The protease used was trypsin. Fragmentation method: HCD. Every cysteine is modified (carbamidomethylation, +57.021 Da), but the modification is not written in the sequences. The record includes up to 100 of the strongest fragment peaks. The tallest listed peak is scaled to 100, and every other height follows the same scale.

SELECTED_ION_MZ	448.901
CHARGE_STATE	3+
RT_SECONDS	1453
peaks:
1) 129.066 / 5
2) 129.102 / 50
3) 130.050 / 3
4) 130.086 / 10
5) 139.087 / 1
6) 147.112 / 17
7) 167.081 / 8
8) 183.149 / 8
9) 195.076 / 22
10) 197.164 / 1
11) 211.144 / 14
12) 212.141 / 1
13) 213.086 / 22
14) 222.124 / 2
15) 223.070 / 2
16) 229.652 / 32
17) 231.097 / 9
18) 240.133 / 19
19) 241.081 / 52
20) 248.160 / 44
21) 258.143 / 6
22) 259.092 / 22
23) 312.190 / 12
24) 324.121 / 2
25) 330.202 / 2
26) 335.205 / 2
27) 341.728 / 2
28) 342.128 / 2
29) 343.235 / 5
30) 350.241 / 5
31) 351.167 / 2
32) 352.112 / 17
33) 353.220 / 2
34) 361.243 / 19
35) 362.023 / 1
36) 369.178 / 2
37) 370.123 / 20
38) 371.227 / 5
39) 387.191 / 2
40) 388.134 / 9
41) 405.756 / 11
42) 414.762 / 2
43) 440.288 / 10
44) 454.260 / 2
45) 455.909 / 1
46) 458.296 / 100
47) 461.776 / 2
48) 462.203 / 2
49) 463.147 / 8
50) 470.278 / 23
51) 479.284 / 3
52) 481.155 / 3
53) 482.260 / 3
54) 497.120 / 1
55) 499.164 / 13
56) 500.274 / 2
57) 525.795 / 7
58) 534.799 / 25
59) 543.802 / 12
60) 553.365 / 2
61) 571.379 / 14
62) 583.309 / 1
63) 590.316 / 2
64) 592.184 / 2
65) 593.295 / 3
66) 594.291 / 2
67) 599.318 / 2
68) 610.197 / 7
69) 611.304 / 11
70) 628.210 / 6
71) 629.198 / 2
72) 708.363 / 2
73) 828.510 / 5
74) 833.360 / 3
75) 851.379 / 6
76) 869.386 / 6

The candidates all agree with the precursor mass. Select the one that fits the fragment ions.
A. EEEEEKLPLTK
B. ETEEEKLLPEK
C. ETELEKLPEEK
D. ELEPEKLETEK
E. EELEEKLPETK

Pick A, EEEEEKLPLTK. Count of matched b and y ions: 13 for A, 2 for B, 2 for C, 1 for D and 4 for E.

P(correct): 0.99
Marked peaks: {"458.296": "y4", "241.081": "b2-H2O", "129.102": "y1-H2O", "248.160": "y2", "229.652": "y4++", "534.799": "y9-H2O++", "470.278": "y8-H2O++", "259.092": "b2", "370.123": "b3-H2O", "361.243": "y3", "240.133": "internal-EK-H2O", "147.112": "y1", "211.144": "internal-LP", "571.379": "y5", "499.164": "b4-H2O", "543.802": "y9++", "312.190": "internal-PLT", "405.756": "y7-H2O++", "130.086": "y1-NH3", "440.288": "y4-H2O", "231.097": "a2", "388.134": "b3", "183.149": "internal-LP-CO", "628.210": "b5-H2O", "258.143": "internal-EK", "869.386": "b7-H2O", "350.241": "y6++", "828.510": "y7", "371.227": "internal-EKL", "343.235": "y3-H2O", "479.284": "y8++", "553.365": "y5-H2O", "599.318": "y10-H2O++", "341.728": "y6-NH3++", "500.274": "internal-EEKL", "414.762": "y7++", "353.220": "internal-EKL-H2O"}